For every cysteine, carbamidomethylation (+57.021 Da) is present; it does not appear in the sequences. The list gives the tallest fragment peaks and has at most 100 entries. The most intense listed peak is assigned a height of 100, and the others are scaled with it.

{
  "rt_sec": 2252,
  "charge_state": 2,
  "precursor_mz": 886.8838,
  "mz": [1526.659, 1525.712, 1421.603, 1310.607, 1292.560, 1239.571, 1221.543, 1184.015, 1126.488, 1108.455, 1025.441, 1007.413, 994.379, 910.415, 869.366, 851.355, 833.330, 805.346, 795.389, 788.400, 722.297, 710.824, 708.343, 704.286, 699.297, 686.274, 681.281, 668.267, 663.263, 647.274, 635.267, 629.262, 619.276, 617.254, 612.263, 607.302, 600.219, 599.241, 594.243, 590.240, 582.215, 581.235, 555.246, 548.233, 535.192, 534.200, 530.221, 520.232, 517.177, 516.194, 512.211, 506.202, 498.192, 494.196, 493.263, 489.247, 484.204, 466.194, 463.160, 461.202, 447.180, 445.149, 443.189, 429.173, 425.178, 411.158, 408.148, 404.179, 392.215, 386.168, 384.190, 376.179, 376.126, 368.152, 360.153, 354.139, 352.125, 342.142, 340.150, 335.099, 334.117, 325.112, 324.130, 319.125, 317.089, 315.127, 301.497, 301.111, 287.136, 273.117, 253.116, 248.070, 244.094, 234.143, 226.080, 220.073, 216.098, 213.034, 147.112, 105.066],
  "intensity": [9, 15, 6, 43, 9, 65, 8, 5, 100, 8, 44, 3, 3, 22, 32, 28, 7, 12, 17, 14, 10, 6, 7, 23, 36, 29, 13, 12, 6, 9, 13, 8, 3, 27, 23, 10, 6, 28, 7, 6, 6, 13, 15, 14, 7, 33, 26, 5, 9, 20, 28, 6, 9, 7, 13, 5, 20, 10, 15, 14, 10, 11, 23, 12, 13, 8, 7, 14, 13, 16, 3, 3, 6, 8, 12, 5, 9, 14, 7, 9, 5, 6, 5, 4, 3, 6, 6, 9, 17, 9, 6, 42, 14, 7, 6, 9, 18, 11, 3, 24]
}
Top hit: SCSQALTDDSTNTGTSK
Est. probability: 99%
Lower-ranked matches: none
Formula: C67H113N21O33S; Calculated mass: 1771.7530 Da; Precursor error: +0.0 ppm; Bonds covered: 14 of 16; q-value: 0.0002; Species: Gallus gallus; Stretches of unproven order: S1-C2, G14-T15
Assigned peaks: 1126.488 = y11, 1239.571 = y12, 1025.441 = y10, 1310.607 = y13, 248.070 = b2, 534.200 = b5, 910.415 = y9, 516.194 = b5-H2O, 287.136 = internal SQA, 795.389 = y8, 463.160 = b4, 1525.712 = y15, 404.179 = internal STNT, 493.263 = y5, 392.215 = y4, 445.149 = b4-H2O, 607.302 = y6, 517.177 = b5-NH3, 273.117 = internal NTG, 647.274 = b6, 335.099 = b3, 220.073 = a2, 629.262 = b6-H2O, 1108.455 = y11-H2O, 1221.543 = y12-H2O, 708.343 = y7, 234.143 = y2, 710.824 = y14-H2O²⁺, 506.202 = a5, 376.126 = internal CSQ, 317.089 = b3-H2O, 1007.413 = y10-H2O, 147.112 = y1

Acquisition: Conditions of this sample: organism: Gallus gallus; fraction: high-pH fraction 7. Protein digestion was performed with trypsin. The spectra come from Q Exactive, and fragmentation was by HCD.